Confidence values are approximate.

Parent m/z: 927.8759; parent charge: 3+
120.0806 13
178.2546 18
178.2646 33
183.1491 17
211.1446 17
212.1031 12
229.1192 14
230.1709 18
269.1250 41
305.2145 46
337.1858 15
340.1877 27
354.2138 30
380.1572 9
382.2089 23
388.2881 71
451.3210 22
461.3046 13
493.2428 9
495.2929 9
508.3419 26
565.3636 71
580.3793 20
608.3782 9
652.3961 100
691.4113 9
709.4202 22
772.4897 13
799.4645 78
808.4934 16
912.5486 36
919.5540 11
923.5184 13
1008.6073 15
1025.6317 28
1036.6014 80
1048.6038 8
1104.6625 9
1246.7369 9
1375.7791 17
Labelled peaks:
ion	m/z
y4+	652.40
b6+	1036.60
y5+	799.46
y3+	565.36
intact tag	305.21
internal-PNG	269.13
y6+	912.55
y7+	1025.63
internal-PLE	340.19
y2+	508.34
internal-PNGI	382.21
y1+	451.32
internal-EFK[+304.2071]	709.42
internal-FK[+304.2071]	580.38
internal-PL	211.14
b9+	1375.78
internal-PL-CO	183.15
internal-VEFK[+304.2071]	808.49
y7-NH3+	1008.61
b2+	229.12
imm. F	120.08
internal-K[+304.2071]PLE	772.49
internal-PN	212.10
internal-PNGIL	495.29
b8+	1246.74
internal-PNGILL	608.38
internal-EFK[+304.2071]-H2O	691.41
Candidate sequences:
1. LDVEFK[+304.2071]PLEPNGILLFSGGK[+304.2071] - 99%
Modifications: a TMTpro tag on K6 and a TMTpro tag on K20 | Chemical formula: C118[13C]14H211N25[15N]4O35 | Precursor error: +3.1 ppm | Backbone bonds with an ion: 11 of 19 | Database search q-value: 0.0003 | Neutral mass: 2780.606 Da

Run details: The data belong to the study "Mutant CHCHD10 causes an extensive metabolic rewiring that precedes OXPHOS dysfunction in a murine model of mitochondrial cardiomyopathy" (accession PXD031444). In terms of species, the sample is from Mus musculus. Experimental condition: material: heart. Protease for the digest: trypsin. Fragment spectra were generated by HCD and measured on Orbitrap Fusion Lumos.